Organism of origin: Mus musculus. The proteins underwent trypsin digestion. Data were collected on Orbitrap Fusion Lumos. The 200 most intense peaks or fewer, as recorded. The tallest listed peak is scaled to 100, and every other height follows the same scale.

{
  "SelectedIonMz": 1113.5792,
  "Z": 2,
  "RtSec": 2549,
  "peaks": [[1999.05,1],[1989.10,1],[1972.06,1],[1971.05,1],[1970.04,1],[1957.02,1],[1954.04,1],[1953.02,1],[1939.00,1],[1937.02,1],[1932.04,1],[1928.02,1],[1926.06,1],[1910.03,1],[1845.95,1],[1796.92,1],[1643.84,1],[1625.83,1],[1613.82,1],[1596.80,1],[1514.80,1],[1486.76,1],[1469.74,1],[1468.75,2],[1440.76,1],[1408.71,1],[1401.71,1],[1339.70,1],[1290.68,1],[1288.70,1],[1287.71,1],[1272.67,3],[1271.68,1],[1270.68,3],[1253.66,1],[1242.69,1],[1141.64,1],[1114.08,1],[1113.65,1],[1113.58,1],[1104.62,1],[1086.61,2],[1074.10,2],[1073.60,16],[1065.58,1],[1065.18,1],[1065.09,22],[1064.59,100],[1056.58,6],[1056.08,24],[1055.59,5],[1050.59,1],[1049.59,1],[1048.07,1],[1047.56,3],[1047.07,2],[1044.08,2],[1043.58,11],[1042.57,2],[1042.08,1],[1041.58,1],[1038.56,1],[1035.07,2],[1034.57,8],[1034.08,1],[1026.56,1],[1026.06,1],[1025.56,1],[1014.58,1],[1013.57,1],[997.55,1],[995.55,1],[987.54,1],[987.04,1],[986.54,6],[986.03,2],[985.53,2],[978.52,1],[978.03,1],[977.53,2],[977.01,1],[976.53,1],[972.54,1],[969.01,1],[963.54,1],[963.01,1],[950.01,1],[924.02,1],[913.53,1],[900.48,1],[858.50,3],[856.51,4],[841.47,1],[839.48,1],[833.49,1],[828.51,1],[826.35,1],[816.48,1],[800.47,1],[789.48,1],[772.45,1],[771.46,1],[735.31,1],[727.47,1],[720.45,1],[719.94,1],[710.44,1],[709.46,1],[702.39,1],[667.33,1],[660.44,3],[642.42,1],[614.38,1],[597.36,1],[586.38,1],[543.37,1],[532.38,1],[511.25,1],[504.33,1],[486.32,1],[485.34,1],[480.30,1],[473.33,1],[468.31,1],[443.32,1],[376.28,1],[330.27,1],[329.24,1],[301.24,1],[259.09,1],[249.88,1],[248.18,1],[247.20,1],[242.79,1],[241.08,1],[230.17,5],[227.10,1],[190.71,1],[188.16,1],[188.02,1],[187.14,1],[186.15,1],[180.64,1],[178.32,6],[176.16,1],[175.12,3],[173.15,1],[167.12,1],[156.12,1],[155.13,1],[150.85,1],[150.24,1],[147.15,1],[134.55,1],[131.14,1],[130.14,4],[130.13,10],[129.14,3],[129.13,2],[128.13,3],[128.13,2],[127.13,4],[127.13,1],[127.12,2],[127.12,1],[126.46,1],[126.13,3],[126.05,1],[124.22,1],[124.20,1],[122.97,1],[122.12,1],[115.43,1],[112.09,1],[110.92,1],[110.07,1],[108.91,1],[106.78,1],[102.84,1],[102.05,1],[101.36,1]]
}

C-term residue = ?
Arginine [R].

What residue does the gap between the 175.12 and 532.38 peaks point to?
It works out to 357.26, which fits lysine (K) with a TMT 6/10/11-plex tag (residue mass 357.26).

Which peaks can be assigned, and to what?
y1 +R (175.12), y2 +K[TMT6plex] (532.38), y3 +Q (660.44), y4 +E (789.48), b1 +[TMT6plex]-V (329.24), b2 +R (485.34), b3 +E (614.38), b4 +L (727.47), b5 +E (856.51), b6 +G (913.53), b7 +E (1042.57), b8 +V (1141.64), b9 +E (1270.68), y3-H2O (642.42), y4-H2O (771.46), y4-NH3 (772.45), y5-H3PO4 (858.50), y7-H3PO4 (1086.61), y9-H3PO4 (1272.67), y10-H3PO4 (1401.71), y11-H3PO4 (1514.80), y12-H3PO4 (1643.84), y13-H3PO4²⁺ (900.48), b2-NH3 (468.31), b3-NH3 (597.36), b4-H2O (709.46), b4-NH3 (710.44), b5-NH3 (839.48), b9-NH3 (1253.66), b10-H3PO4 (1339.70), b11-H3PO4 (1468.75), b12-H3PO4 (1596.80), b13-H3PO4²⁺ (977.53), a1 (301.24), a3 (586.38), a5 (828.51), a7 (1014.58), a8 (1113.65), a9 (1242.69), precursor-H3PO4²⁺ (1064.59), precursor²⁺ (1113.58), internal-QK[TMT6plex] (486.32), immonium E (102.05), immonium R-NH3 (112.09), intact tag (230.17), reporter (126.13), reporter (127.12), reporter (127.12), reporter (127.13), reporter (127.13), reporter (128.13), reporter (128.13), reporter (129.13), reporter (129.14), reporter (130.13), reporter (130.14), reporter (131.14), b13-H3PO4²⁺ 13C (978.03), precursor-H3PO4²⁺ 13C (1065.09), precursor-H3PO4²⁺ 13C2 (1065.58), precursor²⁺ 13C (1114.08), b9 13C (1271.68), b11-H3PO4 13C (1469.74)

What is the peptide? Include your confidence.
[TMT6plex]-VRELEGEVES[Phospho]EQK[TMT6plex]R, 99%

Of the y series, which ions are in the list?
y1, y2, y3 and y4.

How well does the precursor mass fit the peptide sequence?
The error is -0.9 ppm relative to the theoretical m/z of 1113.5802.

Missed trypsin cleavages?
2 left uncut: after R2 and K13.

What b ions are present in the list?
b1, b2, b3, b4, b5, b6, b7, b8 and b9.